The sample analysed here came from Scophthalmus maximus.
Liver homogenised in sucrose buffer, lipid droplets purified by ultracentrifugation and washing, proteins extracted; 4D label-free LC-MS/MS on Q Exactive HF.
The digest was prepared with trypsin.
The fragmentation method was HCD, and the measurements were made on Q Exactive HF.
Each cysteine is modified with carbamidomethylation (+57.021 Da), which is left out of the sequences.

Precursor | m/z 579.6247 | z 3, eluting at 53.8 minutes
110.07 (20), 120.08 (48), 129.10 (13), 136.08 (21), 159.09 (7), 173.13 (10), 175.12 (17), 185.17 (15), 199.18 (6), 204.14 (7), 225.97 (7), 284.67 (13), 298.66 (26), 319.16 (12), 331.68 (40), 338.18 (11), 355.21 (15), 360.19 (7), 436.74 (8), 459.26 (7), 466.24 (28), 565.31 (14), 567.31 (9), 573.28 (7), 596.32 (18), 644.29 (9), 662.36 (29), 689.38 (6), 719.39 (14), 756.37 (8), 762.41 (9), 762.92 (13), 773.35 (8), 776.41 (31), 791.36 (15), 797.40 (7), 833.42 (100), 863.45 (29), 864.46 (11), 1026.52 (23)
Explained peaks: imm(F) (120.08), imm(Y) (136.08), y1 (175.12), y5 2+ (331.68), y2 (338.18), y6 2+ (360.19), y3 (466.24), y4 (565.31), b6 (644.29), y5 (662.36), y6 (719.39), b7-H2O (773.35), y7 (776.41), b7 (791.36), y8 (833.42)
Peptide: ATQLDDFLGGGPVQYR
Est. probability: 0.99
Other possibilities: -
Modified residues: none; Calculated mass: 1735.8529 Da; Error: -0.4 ppm; Share of listed intensity explained: 56%; Order not shown by the fragments: A1-D6